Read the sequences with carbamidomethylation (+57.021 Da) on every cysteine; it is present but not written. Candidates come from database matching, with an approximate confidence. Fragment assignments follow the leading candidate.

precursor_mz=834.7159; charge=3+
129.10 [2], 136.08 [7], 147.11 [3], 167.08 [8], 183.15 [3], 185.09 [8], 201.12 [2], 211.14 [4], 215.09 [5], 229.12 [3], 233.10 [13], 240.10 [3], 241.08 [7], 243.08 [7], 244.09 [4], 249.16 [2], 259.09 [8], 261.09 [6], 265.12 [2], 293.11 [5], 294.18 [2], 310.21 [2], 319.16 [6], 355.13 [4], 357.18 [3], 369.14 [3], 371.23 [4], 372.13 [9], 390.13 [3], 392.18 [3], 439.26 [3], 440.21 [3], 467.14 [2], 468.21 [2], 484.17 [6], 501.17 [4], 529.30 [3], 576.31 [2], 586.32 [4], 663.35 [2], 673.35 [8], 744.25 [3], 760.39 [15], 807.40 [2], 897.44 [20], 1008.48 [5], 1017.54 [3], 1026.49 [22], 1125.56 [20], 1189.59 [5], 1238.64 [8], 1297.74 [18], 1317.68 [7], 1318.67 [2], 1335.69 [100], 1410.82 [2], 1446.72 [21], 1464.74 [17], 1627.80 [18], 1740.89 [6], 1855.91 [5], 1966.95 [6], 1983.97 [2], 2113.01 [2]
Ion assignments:
mz,ion
147.11,y1
319.16,y3
529.30,y5
586.32,y6
673.35,y7
760.39,y8
897.44,y9
1026.49,y10
1125.56,y11
1238.64,y12
1335.69,y13
1464.74,y14
1627.80,y15
1740.89,y16
1855.91,y17
1983.97,y18
2113.01,y19
261.09,b2
129.10,y1-H2O
1008.48,y10-H2O
1317.68,y13-H2O
1318.67,y13-NH3
1446.72,y14-H2O
1966.95,y18-NH3
243.08,b2-H2O
372.13,b3-H2O
501.17,b4-H2O
744.25,b6-H2O
233.10,a2
183.15,internal-PL-CO
201.12,internal-DL-CO
211.14,internal-PL
229.12,internal-DL
241.08,internal-EE-H2O
244.09,internal-QD
259.09,internal-EE
265.12,internal-YE-CO
293.11,internal-YE
310.21,internal-PLV
357.18,internal-QDL
392.18,internal-DLY
439.26,internal-EPLV
576.31,internal-PLVEH
663.35,internal-PLVEHS
136.08,imm(Y)
Likeliest peptide: EMEEQDLYEPLVEHSSGPLGDK (near certain, 99%)
Modifications: none
Elemental formula: C107H164N26O41S
Calculated mass: 2501.1268 Da
Explained intensity: 83%
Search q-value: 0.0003
From protein: Multidrug resistance-associated protein 4-like (LOC113493562, A0A7E5VGG8)
Species: Trichoplusia ni
Neutral mass: 2501.126 Da
Order taken from the database: E1-M2, P18-L19, G20-D21

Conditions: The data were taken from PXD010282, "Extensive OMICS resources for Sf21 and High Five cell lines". Species listed for the study: Spodoptera frugiperda and Trichoplusia ni. Conditions of this sample: strain: High Five; material: cells; extract: tryptic peptides, high pH reversed-phase prefractionated; method: MaxQuant Andromeda peak list, HCD FTMS. The protease here was trypsin. Fragment peaks have been charge-reduced to 1+ wherever their charge could be determined.